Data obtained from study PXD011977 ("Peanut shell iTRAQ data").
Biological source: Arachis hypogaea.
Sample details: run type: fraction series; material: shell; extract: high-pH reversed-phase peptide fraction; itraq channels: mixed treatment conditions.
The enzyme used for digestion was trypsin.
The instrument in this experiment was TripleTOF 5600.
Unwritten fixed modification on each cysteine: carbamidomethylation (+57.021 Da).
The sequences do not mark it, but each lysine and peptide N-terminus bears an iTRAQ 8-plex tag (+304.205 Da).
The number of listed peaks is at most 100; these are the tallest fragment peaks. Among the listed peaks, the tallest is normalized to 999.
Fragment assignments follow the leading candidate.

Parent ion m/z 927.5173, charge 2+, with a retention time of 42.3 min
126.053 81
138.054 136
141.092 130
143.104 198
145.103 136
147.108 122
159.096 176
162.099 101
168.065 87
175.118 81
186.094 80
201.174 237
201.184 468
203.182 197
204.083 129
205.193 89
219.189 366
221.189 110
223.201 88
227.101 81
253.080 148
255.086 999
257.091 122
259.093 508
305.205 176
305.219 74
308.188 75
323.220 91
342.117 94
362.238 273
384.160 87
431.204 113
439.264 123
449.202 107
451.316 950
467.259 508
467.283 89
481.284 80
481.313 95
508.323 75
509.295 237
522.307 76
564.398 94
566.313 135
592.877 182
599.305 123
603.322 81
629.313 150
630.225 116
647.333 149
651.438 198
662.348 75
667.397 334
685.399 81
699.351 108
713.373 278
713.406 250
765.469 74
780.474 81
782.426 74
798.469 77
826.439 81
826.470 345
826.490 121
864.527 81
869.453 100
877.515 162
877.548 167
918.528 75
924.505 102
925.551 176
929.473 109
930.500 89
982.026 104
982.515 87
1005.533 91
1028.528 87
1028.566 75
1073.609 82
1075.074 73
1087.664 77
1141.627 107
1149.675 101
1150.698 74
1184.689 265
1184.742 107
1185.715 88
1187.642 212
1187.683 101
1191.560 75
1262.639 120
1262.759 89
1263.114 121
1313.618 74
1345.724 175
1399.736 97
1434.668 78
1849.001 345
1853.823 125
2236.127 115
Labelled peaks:
451.316 → y1 +K
667.397 → y3 +SE
782.426 → y4 +D
929.473 → y5 +F
1028.566 → y6 +V
1141.627 → y7 +I
1345.724 → y9 +GF
362.238 → b1 +G
509.295 → b2 +F
566.313 → b3 +G
713.406 → b4 +F
826.470 → b5 +I
925.551 → b6 +V
1187.642 → b8 +FD
481.313 → a2
685.399 → a4
918.528 → prec-18^2
449.202 → int(VFDS)
Best hit: GFGFIVFDSEK (confidence 0.99)
Chemical formula: C74[13C]14H132N18[15N]2O23
Theoretical neutral mass: 1853.0185 Da
Intensity explained: 24%
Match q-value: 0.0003
Observed mass: 1853.020 Da